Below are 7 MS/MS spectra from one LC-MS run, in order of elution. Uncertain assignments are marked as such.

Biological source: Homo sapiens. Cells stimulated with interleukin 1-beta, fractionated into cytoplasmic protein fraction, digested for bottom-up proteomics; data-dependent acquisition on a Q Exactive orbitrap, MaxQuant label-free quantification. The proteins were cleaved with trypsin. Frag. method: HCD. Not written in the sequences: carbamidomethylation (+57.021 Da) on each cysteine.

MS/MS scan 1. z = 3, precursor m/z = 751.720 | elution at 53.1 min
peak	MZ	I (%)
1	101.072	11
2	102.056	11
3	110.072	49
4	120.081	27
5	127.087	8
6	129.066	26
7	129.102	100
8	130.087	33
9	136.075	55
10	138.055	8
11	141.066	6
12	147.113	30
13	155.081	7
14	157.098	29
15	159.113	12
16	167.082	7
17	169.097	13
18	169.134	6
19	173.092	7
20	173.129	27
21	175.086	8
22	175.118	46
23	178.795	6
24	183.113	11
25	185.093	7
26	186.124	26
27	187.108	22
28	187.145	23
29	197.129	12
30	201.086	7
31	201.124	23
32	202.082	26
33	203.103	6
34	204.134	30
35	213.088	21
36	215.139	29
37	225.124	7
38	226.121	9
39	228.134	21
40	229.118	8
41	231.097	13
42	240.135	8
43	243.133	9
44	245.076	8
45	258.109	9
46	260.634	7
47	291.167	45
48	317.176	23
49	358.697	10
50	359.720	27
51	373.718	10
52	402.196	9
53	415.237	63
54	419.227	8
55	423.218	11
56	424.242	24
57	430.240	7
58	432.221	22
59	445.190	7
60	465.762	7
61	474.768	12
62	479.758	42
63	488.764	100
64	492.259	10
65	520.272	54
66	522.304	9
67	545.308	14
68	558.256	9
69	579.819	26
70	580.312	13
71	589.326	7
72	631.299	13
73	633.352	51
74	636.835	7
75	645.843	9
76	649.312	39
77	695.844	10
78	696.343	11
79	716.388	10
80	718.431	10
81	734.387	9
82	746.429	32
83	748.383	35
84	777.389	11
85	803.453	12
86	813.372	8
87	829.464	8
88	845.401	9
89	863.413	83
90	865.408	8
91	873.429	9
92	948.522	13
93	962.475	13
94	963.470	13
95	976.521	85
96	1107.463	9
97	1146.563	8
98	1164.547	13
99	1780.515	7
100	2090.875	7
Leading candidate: IPRHELTEISN(deam)VDVETQSGK (50%) / IPRHELTEISNVDVETQSGK as its M+1 isotope (50%)
A deamidated peptide is hard to tell from a heavier isotope of the unmodified one.
Protein match: Neuroblast differentiation-associated protein AHNAK (AHNAK, Q09666)
Fragment ions (top candidate):
y1: 147.113
y2: 204.134
y3: 291.167
y4: 419.227
y5: 520.272
y6: 649.312
y7: 748.383
y8: 863.413
y9: 962.475
y11: 1164.547
b5: 633.352
b5++: 317.176
b6: 746.429
b6++: 373.718
b7++: 424.242
b8: 976.521
b8++: 488.764
b9++: 545.308
y1-H2O: 129.102
y1-NH3: 130.087
y2-H2O: 186.124
y2-NH3: 187.108
y4-NH3: 402.196
y6-H2O: 631.299
y8-H2O: 845.401
b3-H2O++: 175.118
b7-H2O: 829.464
b7-H2O++: 415.237
b8-H2O++: 479.758
b10-H2O++: 579.819
b10-NH3++: 580.312
a6: 718.431
a8: 948.522
int IS-CO: 173.129
int IS-H2O: 183.113
int LT-CO: 187.145
int LT-H2O: 197.129
int IS: 201.124
int TE-CO: 203.103
int TE-H2O: 213.088
int LT: 215.139
int EL-H2O: 225.124
int VE: 229.118
int TE: 231.097
int EL: 243.133
int EISN(deam): 445.190
imm Q: 101.072
imm E: 102.056
imm H: 110.072
y9 M+1: 963.470

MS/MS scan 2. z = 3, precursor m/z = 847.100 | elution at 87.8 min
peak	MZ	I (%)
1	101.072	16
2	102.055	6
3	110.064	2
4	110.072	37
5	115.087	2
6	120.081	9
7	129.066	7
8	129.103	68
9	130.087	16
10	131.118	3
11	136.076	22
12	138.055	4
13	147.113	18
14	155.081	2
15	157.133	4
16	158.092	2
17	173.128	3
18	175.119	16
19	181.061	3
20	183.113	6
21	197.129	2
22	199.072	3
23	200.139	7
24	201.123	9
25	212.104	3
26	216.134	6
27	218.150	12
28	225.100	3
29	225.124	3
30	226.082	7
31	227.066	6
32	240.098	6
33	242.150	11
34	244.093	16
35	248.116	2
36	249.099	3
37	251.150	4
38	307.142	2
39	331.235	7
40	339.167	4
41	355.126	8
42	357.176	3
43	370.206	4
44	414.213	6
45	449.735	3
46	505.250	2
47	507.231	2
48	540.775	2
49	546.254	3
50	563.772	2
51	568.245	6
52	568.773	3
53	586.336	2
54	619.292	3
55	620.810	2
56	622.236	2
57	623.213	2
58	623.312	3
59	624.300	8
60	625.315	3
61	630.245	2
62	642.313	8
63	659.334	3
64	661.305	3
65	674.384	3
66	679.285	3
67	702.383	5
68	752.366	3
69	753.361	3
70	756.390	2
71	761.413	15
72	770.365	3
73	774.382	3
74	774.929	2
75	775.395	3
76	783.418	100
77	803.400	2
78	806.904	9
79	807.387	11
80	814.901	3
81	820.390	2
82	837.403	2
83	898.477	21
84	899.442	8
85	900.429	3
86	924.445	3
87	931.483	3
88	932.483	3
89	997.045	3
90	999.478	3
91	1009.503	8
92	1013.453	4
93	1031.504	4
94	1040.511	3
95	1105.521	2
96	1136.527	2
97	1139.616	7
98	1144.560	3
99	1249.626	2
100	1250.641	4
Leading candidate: QDSSKLQENLQQLQHSTNQLAK as its M+1 isotope (35%) / QDSSKLQEN(deam)LQQLQHSTNQLAK (30%) / QDSSKLQ(deam)ENLQQLQHSTNQLAK (15%) / QDSSKLQENLQ(deam)QLQHSTNQLAK (5%)
Protein match: Syntaxin-12 (STX12, Q86Y82)
Fragment ions (top candidate):
y1: 147.113
y2: 218.150
y3: 331.235
y6: 674.384
y7: 761.413
y8: 898.477
y8++: 449.735
y10: 1139.616
b2: 244.093
b5: 546.254
b6: 659.334
b18++: 1040.511
y1-H2O: 129.103
y1-NH3: 130.087
y2-H2O: 200.139
y2-NH3: 201.123
y9-NH3: 1009.503
y9-NH3++: 505.250
y11-NH3: 1250.641
y16-H2O++: 931.483
b2-H2O: 226.082
b2-NH3: 227.066
b6-NH3: 642.313
b7-NH3: 770.365
b9-NH3: 1013.453
b9-NH3++: 507.231
b10-NH3++: 563.772
b16-NH3++: 924.445
b18-H2O++: 1031.504
a1: 101.072
int ENL-H2O: 339.167
int ENL: 357.176
int LQQ: 370.206
imm E: 102.055
imm H: 110.072

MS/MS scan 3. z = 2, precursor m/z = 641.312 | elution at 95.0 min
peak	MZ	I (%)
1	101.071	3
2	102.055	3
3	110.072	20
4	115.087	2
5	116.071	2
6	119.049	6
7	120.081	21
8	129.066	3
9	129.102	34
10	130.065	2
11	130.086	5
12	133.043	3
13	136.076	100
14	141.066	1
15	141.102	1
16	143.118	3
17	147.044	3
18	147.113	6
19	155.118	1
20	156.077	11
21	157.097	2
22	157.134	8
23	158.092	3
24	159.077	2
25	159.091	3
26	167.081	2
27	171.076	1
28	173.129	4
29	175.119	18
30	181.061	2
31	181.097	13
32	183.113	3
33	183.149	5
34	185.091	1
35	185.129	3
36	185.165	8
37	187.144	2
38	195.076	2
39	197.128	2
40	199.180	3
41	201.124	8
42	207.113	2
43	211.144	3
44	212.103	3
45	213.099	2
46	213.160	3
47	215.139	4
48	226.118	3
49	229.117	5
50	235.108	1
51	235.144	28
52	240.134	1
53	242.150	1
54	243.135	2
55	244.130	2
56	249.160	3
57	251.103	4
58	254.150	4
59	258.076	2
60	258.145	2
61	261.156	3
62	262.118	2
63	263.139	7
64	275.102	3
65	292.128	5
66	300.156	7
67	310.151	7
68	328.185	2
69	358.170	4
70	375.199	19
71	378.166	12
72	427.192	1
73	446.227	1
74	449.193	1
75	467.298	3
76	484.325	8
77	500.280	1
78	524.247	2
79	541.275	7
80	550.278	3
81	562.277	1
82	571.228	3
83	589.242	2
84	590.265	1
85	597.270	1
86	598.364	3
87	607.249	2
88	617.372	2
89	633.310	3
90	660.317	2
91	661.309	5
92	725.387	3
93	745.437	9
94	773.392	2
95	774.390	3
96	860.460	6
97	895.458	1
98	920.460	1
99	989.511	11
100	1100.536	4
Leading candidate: YQEDFNPLVR as its M+1 isotope (75%) / YQ(deam)EDFNPLVR (15%)
A deamidated peptide is hard to tell from a heavier isotope of the unmodified one.
Protein match: Queuine tRNA-ribosyltransferase accessory subunit 2 (QTRT2, Q9H974)
Fragment ions (top candidate):
y1: 175.119
y4: 484.325
y5: 598.364
y6: 745.437
y7: 860.460
y8: 989.511
b2: 292.128
y1-NH3: 158.092
y4-NH3: 467.298
y9-NH3: 1100.536
y9-H2O++: 550.278
b2-NH3: 275.102
imm Q: 101.071
imm E: 102.055
imm F: 120.081
imm Y: 136.076

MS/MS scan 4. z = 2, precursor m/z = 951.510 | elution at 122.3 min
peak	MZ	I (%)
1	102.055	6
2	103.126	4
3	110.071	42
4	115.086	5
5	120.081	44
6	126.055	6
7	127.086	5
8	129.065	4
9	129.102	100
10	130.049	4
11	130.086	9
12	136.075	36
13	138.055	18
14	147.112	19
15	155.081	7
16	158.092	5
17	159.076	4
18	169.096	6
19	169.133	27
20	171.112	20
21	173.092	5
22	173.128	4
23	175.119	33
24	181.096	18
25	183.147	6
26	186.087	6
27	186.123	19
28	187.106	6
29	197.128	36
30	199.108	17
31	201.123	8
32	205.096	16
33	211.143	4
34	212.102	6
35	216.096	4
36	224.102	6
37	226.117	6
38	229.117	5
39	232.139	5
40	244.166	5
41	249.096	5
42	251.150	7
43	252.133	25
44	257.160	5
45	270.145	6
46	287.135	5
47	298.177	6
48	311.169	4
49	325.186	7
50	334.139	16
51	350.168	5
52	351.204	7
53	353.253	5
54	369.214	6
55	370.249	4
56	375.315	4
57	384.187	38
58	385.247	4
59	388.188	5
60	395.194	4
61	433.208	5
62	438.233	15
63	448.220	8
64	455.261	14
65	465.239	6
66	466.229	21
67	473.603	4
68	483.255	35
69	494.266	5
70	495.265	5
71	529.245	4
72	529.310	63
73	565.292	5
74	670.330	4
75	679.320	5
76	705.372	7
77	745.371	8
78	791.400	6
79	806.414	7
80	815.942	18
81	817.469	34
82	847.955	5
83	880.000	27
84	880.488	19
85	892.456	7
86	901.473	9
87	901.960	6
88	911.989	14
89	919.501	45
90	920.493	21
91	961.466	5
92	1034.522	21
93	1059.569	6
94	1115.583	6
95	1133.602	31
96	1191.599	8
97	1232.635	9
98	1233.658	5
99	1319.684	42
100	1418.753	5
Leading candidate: VPTANVSVVDLTCRLEK as its M+1 isotope (90%)
Share of listed intensity explained: 41%
Protein match: Glyceraldehyde-3-phosphate dehydrogenase (GAPDH, P04406)
Fragment ions:
y1: 147.112
y5: 705.372
y6: 806.414
y7: 919.501
y8: 1034.522
y9: 1133.602
y11: 1319.684
y12: 1418.753
y16++: 901.473
b2: 197.128
b3: 298.177
b4: 369.214
b5: 483.255
y1-H2O: 129.102
y1-NH3: 130.086
y9-H2O: 1115.583
y16-H2O++: 892.456
b4-H2O: 351.204
b5-H2O: 465.239
b5-NH3: 466.229
b6-NH3: 565.292
a2: 169.133
a5: 455.261
int PTA-H2O: 252.133
int PTA: 270.145
int TAN: 287.135
int PTAN: 384.187
imm E: 102.055

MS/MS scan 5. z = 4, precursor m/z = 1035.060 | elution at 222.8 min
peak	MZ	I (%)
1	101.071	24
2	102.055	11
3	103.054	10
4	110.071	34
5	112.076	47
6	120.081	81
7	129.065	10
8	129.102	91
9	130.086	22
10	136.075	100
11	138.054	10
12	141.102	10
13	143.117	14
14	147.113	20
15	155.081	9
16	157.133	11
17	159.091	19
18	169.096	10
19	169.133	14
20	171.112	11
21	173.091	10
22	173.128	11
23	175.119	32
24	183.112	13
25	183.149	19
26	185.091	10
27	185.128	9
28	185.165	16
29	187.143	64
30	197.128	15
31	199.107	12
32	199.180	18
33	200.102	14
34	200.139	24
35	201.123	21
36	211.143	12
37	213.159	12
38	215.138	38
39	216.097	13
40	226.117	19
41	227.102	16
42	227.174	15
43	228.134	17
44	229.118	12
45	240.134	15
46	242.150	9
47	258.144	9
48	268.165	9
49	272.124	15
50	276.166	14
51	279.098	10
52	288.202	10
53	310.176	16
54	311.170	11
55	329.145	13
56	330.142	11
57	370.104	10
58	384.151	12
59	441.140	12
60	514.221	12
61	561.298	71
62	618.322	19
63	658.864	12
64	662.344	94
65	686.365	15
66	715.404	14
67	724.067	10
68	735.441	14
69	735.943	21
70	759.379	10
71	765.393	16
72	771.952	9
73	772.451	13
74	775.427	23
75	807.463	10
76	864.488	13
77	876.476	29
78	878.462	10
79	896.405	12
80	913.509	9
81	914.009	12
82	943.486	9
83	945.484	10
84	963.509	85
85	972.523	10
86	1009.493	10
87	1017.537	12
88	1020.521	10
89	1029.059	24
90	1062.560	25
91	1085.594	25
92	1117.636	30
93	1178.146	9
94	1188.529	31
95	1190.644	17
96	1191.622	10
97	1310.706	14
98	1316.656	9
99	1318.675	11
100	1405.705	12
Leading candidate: AKNEPVDRPPVLLIANSQNILATYLSGAQVSTITPTSTR as its M+1 isotope (50%) / AKNEPVDRPPVLLIANSQ(deam)NILATYLSGAQVSTITPTSTR (20%) / AKNEPVDRPPVLLIANSQNILATYLSGAQ(deam)VSTITPTSTR (10%) / AKNEPVDRPPVLLIANSQN(deam)ILATYLSGAQVSTITPTSTR (5%)
Protein match: Prolow-density lipoprotein receptor-related protein 1 (LRP1, Q07954)
Fragment ions (top candidate):
y1: 175.119
y2: 276.166
y5: 561.298
y6: 662.344
y7: 775.427
y8: 876.476
y9: 963.509
y10: 1062.560
y11: 1190.644
y13: 1318.675
y14: 1405.705
b2: 200.139
b12++: 658.864
b13++: 715.404
b14++: 771.952
b15++: 807.463
b16++: 864.488
b19++: 1029.059
b19+++: 686.365
b20++: 1085.594
b20+++: 724.067
y9-H2O: 945.484
b2-NH3: 183.112
b6-H2O++: 311.170
int SGA: 216.097
int LSG-H2O: 240.134
int LSG: 258.144
int NSQ: 330.142
imm Q: 101.071
imm E: 102.055
imm Y: 136.075
b14++ M+1: 772.451

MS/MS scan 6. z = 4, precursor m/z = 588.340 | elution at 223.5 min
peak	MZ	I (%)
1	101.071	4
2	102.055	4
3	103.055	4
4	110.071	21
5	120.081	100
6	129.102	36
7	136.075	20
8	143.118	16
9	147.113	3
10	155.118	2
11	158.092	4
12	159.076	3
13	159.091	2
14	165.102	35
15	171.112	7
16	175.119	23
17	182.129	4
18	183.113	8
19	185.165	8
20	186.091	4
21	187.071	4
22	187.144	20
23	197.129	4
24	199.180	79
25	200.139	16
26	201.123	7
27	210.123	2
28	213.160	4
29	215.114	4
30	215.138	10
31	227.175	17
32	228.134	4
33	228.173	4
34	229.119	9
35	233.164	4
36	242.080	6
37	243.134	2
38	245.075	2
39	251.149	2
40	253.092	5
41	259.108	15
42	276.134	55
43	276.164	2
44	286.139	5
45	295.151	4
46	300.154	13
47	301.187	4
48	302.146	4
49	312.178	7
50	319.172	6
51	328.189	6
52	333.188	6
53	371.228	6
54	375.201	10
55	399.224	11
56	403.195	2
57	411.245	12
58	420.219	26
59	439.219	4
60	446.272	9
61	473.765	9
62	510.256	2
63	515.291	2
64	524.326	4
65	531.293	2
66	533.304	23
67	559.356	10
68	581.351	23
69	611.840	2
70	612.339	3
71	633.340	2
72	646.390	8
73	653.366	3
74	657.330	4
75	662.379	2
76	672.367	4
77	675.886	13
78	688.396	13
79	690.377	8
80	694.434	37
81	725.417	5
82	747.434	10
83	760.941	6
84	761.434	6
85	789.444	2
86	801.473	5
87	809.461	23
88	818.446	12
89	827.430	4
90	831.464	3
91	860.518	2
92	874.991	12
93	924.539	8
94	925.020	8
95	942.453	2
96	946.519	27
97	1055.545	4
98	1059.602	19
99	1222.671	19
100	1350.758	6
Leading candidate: LIFQVLDAVKYLHDLGIVHR as its M+1 isotope (80%) / LIFQ(deam)VLDAVKYLHDLGIVHR (10%)
A deamidated peptide is hard to tell from a heavier isotope of the unmodified one.
Protein match: Calcium/calmodulin-dependent protein kinase type 1 (CAMK1, Q14012)
Fragment ions (top candidate):
y1: 175.119
y2: 312.178
y3: 411.245
y4: 524.326
y5: 581.351
y6: 694.434
y7: 809.461
y8: 946.519
y8++: 473.765
y9: 1059.602
y10: 1222.671
y10++: 611.840
y11: 1350.758
y11++: 675.886
y12++: 725.417
y13++: 760.941
y14++: 818.446
y15++: 874.991
y16++: 924.539
b2: 227.175
y1-NH3: 158.092
y2-NH3: 295.151
a2: 199.180
int AV-CO: 143.118
int DA-CO: 159.076
int AV: 171.112
int VL-CO: 185.165
int DA: 187.071
int QV-CO: 200.139
int LD-CO: 201.123
int VL: 213.160
int QV: 228.134
int LD: 229.119
int LH: 251.149
int HD: 253.092
int FQ: 276.134
int DAV: 286.139
int LDA: 300.154
int FQV: 375.201
int VLDA: 399.224
imm Q: 101.071
imm H: 110.071
imm F: 120.081
imm Y: 136.075
y10++ M+1: 612.339

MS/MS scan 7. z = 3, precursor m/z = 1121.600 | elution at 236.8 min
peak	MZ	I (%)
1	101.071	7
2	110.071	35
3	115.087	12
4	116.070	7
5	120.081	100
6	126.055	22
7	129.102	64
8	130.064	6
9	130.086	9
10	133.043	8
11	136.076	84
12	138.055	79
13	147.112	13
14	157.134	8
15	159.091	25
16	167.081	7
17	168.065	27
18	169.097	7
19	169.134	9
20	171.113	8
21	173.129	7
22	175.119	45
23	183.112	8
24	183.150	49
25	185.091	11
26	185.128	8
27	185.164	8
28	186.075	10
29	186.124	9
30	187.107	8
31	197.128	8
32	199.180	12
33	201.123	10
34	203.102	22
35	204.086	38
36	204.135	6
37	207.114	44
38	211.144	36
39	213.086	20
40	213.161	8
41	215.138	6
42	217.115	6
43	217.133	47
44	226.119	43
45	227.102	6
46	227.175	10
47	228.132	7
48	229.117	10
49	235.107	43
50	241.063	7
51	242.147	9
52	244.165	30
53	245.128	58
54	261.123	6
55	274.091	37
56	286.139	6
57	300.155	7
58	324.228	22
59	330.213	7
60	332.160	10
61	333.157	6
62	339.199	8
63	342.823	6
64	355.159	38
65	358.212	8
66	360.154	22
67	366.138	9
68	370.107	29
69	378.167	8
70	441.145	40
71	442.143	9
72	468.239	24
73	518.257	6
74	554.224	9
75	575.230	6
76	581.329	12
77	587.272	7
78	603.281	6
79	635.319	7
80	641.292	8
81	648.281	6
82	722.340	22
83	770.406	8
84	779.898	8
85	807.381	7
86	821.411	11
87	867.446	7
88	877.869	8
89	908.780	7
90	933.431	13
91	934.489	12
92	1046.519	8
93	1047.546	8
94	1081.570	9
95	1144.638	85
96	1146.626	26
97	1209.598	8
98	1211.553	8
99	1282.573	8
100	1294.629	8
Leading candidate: AYLPQELLGKEGFDALDPFIPILVSNYNPK as its M+1 isotope (90%)
Share of listed intensity explained: 35%
Protein match: Small ribosomal subunit protein mS29 (DAP3, P51398)
Fragment ions:
y1: 147.112
y2: 244.165
y3: 358.212
y5: 635.319
y6: 722.340
y7: 821.411
y8: 934.489
y10: 1144.638
b2: 235.107
y1-H2O: 129.102
y1-NH3: 130.086
a2: 207.114
int DAL: 300.155
int IPI: 324.228
int LPQ: 339.199
int PQE: 355.159
int DPF: 360.154
int PQELL: 581.329
imm Q: 101.071
imm F: 120.081
imm Y: 136.076